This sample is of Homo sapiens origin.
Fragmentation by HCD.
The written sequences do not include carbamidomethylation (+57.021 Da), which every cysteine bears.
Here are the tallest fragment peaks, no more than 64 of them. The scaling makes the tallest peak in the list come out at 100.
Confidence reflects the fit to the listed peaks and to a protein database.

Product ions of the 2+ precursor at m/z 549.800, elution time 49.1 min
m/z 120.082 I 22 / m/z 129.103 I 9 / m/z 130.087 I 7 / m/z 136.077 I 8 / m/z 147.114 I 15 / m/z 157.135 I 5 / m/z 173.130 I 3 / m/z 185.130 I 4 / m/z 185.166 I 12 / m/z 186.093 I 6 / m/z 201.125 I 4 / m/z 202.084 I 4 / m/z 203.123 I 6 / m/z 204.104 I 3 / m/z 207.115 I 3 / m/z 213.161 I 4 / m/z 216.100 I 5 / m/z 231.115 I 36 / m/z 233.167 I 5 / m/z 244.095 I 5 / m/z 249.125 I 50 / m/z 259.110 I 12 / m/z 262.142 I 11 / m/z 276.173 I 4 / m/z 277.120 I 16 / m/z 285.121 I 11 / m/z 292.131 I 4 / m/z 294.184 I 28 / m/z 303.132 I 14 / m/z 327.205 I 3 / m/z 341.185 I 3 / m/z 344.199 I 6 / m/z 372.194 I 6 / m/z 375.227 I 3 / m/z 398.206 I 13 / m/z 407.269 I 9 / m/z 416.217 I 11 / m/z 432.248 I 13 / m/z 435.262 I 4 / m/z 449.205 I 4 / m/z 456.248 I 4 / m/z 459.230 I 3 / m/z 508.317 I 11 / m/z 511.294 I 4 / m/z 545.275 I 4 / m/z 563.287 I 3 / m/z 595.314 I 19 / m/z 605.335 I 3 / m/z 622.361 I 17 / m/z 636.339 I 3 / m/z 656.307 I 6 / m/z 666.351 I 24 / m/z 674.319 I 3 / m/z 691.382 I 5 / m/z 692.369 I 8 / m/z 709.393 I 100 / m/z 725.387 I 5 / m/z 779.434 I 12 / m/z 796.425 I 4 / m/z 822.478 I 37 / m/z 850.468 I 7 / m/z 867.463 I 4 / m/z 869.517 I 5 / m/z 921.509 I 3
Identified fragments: 147.114 is y1 +K, 294.184 is y2 +F, 407.269 is y3 +L, 508.317 is y4 +T, 622.361 is y5 +N, 709.393 is y6 +S, 822.478 is y7 +I, 277.120 is b2 +EF, 129.103 is y1-H2O, 130.087 is y1-NH3, 276.173 is y2-H2O, 605.335 is y5-NH3, 691.382 is y6-H2O, 692.369 is y6-NH3, 259.110 is b2-H2O, 372.194 is b3-H2O, 459.230 is b4-H2O, 674.319 is b6-H2O, 249.125 is a2, 173.130 is int(IS-CO), 201.125 is int(IS), 202.084 is int(SN), 216.100 is int(NT), 285.121 is int(SNT-H2O), 303.132 is int(SNT), 416.217 is int(ISNT), 120.082 is imm(F)
Likeliest peptide: EFISNTLFK
ID confidence: high, 99%
Modifications: none; Intensity explained: 61%; Cleavages seen: 7 of 8; Protein: Coiled-coil domain-containing protein 6 (CCDC6, Q16204); Residues: 110-118; Organism: Homo sapiens